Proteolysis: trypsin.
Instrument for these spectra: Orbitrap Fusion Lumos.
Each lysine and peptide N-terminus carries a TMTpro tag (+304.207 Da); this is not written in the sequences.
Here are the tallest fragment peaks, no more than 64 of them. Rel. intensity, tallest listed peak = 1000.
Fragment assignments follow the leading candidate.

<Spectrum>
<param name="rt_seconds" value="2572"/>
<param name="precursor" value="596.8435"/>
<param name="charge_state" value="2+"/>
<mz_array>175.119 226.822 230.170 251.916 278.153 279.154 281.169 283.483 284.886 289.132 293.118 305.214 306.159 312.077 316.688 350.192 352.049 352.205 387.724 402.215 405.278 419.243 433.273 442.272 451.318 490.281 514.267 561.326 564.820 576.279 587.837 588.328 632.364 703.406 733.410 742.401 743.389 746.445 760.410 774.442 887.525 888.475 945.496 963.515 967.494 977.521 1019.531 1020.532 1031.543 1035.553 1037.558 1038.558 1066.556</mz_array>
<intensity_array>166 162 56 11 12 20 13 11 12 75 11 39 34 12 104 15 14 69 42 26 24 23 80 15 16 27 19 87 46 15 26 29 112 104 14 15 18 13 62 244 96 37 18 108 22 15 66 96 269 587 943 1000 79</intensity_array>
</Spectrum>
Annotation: y(1) at 175.119, y(2)-NH3 at 289.132, intact tag at 305.214, y(2) at 306.159, y(3)-NH3 at 402.215, a(1) at 405.278, y(3) at 419.243, b(1) at 433.273, y(4) at 490.281, b(2) at 561.326, prec-H2O++ at 587.837, prec-NH3++ at 588.328, b(3) at 632.364, b(4) at 703.406, y(7)-NH3 at 743.389, a(5) at 746.445, y(7) at 760.410, b(5) at 774.442, b(6) at 887.525
ID: QQAAAIMR
Assignment confidence: 99%
Formula: C44[13C]7H90N14[15N]2O14S
Calculated monoisotopic mass: 1191.6719 Da
Bonds covered: 7 of 7
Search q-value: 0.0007
Measured neutral mass: 1191.672 Da
Residues whose order the peaks leave open: none